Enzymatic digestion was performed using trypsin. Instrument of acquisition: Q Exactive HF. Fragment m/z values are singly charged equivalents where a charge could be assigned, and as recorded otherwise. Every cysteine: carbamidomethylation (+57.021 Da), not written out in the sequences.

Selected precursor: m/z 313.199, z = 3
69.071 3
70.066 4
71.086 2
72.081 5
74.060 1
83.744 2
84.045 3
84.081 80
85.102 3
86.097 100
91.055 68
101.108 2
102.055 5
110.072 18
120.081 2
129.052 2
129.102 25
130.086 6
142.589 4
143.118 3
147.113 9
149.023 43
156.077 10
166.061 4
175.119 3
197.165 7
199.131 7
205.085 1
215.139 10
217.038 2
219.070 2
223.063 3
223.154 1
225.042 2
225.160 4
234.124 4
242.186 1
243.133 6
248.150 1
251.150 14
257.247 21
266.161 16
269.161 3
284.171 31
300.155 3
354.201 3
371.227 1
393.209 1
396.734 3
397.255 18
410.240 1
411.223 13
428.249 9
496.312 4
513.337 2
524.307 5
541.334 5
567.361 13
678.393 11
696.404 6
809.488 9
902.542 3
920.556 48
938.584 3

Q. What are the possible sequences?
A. KLEGLIHK 99%

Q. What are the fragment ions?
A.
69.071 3 unknown
70.066 4 unknown
71.086 2 unknown
72.081 5 unknown
74.060 1 y1^2
83.744 2 unknown
84.045 3 imm E-H2O
84.081 80 imm K-NH3
85.102 3 unknown
86.097 100 imm L/I
91.055 68 unknown
101.108 2 a1
102.055 5 imm E
110.072 18 imm H
120.081 2 unknown
129.052 2 unknown
129.102 25 y1-H2O
130.086 6 y1-NH3
142.589 4 y2^2
143.118 3 unknown
147.113 9 y1
149.023 43 unknown
156.077 10 unknown
166.061 4 unknown
175.119 3 unknown
197.165 7 unknown
199.131 7 y3^2
205.085 1 unknown
215.139 10 unknown
217.038 2 unknown
219.070 2 unknown
223.063 3 unknown
223.154 1 unknown
225.042 2 unknown
225.160 4 b2-NH3
234.124 4 unknown
242.186 1 b2
243.133 6 unknown
248.150 1 unknown
251.150 14 unknown
257.247 21 unknown
266.161 16 y2-H2O
269.161 3 unknown
284.171 31 y2
300.155 3 int LEG
354.201 3 b3-NH3
371.227 1 b3
393.209 1 unknown
396.734 3 y7-NH3^2
397.255 18 y3
410.240 1 b4-H2O
411.223 13 b4-NH3
428.249 9 b4
496.312 4 unknown
513.337 2 a5
524.307 5 b5-NH3
541.334 5 b5
567.361 13 y5
678.393 11 y6-H2O
696.404 6 y6
809.488 9 y7
902.542 3 unknown
920.556 48 unknown
938.584 3 unknown